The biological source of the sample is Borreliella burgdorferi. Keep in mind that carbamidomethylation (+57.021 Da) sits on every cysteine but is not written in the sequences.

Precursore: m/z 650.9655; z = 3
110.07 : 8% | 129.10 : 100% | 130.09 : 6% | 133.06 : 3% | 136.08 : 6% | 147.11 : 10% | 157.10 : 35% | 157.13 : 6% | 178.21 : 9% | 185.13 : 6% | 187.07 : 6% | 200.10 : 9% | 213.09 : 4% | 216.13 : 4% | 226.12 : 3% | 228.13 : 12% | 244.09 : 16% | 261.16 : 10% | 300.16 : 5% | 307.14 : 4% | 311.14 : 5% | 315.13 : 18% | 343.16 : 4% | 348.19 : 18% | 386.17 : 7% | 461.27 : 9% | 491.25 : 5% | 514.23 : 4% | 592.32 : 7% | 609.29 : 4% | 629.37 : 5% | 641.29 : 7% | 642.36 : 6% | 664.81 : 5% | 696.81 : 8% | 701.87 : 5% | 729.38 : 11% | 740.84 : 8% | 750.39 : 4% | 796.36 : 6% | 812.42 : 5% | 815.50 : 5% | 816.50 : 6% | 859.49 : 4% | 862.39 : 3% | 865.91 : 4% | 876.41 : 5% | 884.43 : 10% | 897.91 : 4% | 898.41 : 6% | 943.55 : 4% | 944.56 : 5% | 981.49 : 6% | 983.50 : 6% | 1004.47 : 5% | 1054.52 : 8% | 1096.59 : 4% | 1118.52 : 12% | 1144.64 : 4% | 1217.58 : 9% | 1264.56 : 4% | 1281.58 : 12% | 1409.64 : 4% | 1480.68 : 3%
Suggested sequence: [Acetyl]-IADQAQYNQM[Oxidation]HMLSNK via the M+1 peak, almost certain, 98%
Modified residues: acetylation on the N-terminus and oxidation on M10
Peak identities: 110.07 H immonium, 129.10 y1-H2O, 130.09 y1-NH3, 136.08 Y immonium, 147.11 y1, 261.16 y2, 315.13 ADQ internal, 348.19 y3, 386.17 ADQA internal, 461.27 y4, 592.32 y5, 609.29 y10-CH4SO²⁺, 641.29 y10²⁺, 696.81 y11-NH3²⁺, 729.38 y6, 740.84 y12²⁺, 796.36 y13-NH3²⁺, 812.42 y7-CH4SO, 862.39 y14²⁺, 865.91 y15-CH4SO²⁺, 876.41 y7, 897.91 y15²⁺, 898.41 y15²⁺+i, 1004.47 y8, 1054.52 y9-CH4SO, 1118.52 y9, 1217.58 y10-CH4SO, 1264.56 y10-NH3, 1281.58 y10, 1409.64 y11, 1480.68 y12